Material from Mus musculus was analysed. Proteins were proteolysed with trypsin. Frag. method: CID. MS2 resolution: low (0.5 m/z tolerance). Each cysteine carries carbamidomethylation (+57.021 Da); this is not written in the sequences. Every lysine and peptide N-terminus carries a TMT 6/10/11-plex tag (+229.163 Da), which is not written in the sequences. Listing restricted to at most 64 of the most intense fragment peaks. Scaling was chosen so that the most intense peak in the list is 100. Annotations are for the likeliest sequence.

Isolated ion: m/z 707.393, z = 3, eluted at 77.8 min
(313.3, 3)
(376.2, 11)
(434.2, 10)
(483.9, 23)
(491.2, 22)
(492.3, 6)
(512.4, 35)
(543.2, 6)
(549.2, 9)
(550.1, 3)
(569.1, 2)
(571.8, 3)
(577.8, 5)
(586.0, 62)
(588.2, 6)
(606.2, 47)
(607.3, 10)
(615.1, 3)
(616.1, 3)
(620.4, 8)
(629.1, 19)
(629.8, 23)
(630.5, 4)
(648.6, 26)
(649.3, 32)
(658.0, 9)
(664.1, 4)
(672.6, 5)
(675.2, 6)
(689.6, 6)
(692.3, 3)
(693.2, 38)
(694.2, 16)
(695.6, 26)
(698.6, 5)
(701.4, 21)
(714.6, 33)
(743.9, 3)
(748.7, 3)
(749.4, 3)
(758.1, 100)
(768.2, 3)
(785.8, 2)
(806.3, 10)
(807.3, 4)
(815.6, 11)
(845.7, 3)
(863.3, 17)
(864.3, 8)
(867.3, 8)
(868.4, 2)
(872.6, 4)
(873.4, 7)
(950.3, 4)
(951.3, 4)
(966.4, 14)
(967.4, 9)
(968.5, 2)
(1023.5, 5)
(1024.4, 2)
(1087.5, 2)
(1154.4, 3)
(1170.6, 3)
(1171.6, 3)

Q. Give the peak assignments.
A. 376.2 [y1], 434.2 [b6^2+], 483.9 [b7^2+], 491.2 [y2], 492.3 [y2 isotope], 512.4 [b8^2+], 543.2 [b3], 549.2 [y8^2+], 577.8 [y9^2+], 586.0 [b9^2+], 588.2 [y3-H2O], 606.2 [y3], 607.3 [y3 isotope], 629.8 [b10^2+], 658.0 [b11^2+], 675.2 [y4-H2O], 693.2 [y4], 694.2 [y4 isotope], 701.4 [precursor-H2O^3+], 714.6 [b12^2+], 758.1 [b13^2+], 806.3 [y5], 807.3 [y5 isotope], 815.6 [b14^2+], 863.3 [y6], 864.3 [y6 isotope], 867.3 [b6], 868.4 [b6 isotope], 950.3 [y7], 966.4 [b7], 967.4 [b7 isotope], 1023.5 [b8], 1024.4 [b8 isotope], 1154.4 [y9], 1170.6 [b9], 1171.6 [b9 isotope]

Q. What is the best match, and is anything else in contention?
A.
* AIEPQVVGFSGLSDDK: 0.99